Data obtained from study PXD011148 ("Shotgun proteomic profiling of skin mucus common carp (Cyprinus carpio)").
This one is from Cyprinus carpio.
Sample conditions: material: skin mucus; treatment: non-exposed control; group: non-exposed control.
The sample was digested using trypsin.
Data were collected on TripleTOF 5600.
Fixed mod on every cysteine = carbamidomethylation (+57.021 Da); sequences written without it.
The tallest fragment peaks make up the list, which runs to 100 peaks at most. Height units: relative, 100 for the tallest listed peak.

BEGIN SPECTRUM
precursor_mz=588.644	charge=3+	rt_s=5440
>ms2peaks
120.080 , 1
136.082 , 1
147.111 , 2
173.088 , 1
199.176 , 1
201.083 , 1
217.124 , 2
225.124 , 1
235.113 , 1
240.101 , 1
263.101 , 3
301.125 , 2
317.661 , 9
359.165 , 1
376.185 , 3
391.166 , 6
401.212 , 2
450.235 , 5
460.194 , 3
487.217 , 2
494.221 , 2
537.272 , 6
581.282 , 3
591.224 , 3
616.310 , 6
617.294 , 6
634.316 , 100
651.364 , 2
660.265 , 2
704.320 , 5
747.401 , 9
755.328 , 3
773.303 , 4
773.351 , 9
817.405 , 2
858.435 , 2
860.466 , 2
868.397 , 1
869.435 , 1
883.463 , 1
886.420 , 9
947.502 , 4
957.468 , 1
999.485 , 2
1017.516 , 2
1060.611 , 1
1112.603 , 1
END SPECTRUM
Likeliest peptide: AEQDFLLSLLPSSSTR, fairly high
PTMs: none; Chemical formula: C77H126N20O27; Calculated mass: 1762.9101 Da; Explained intensity: 72%; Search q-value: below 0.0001; Measured neutral mass: 1762.910 Da; Order not shown by the fragments: A1-E2, Q3-L6, S8-L9, S13-R16
Explained peaks:
* 634.316 = y6
* 747.401 = y7
* 317.661 = y6(2+)
* 886.420 = b8-18
* 616.310 = y6-18
* 617.294 = y6-17
* 537.272 = y5
* 704.320 = b6
* 450.235 = y4
* 947.502 = y9
* 263.101 = int DF
* 376.185 = int DFL
* 817.405 = b7
* 1017.516 = b9
* 120.080 = F immonium
* 201.083 = b2
* 1060.611 = y10
* 1112.603 = b10-18